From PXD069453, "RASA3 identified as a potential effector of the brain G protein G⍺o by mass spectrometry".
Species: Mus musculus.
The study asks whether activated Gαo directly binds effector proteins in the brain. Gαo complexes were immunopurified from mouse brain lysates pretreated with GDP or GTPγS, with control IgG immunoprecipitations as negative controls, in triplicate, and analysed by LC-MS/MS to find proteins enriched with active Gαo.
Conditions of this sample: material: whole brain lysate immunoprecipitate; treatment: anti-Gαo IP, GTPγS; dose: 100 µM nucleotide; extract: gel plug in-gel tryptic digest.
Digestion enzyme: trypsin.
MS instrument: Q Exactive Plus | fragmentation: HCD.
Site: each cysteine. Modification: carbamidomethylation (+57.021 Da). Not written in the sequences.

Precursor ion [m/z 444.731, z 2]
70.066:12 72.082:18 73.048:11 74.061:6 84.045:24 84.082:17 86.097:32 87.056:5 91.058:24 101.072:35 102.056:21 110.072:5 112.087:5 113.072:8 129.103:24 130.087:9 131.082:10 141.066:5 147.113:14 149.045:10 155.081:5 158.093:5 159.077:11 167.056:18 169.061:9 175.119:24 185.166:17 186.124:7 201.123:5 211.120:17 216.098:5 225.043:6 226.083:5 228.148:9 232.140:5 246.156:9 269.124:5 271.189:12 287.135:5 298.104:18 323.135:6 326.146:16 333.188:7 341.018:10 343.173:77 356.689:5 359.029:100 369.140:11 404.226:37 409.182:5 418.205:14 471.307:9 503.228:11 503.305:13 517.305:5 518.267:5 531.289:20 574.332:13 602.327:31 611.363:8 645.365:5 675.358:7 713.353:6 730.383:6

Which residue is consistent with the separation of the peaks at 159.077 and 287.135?
The interval measures 128.058 and matches glutamine (Q), residue mass 128.059.

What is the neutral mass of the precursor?
That works out to 887.447 Da: (m/z − 1.00728) × 2.

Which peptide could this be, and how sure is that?
1. ASQALNER (99%)

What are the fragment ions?
84.045 [Imm-E-H2O] | 86.097 [Imm-L/I] | 87.056 [Imm-N] | 101.072 [Imm-Q] | 102.056 [Imm-E] | 112.087 [Imm-R-NH3] | 131.082 [a2] | 141.066 [b2-H2O] | 158.093 [y1-NH3] | 159.077 [b2] | 175.119 [y1] | 269.124 [b3-H2O] | 287.135 [b3] | 356.689 [y6-H2O++] | 418.205 [y3] | 531.289 [y4] | 602.327 [y5] | 713.353 [y6-NH3] | 730.383 [y6]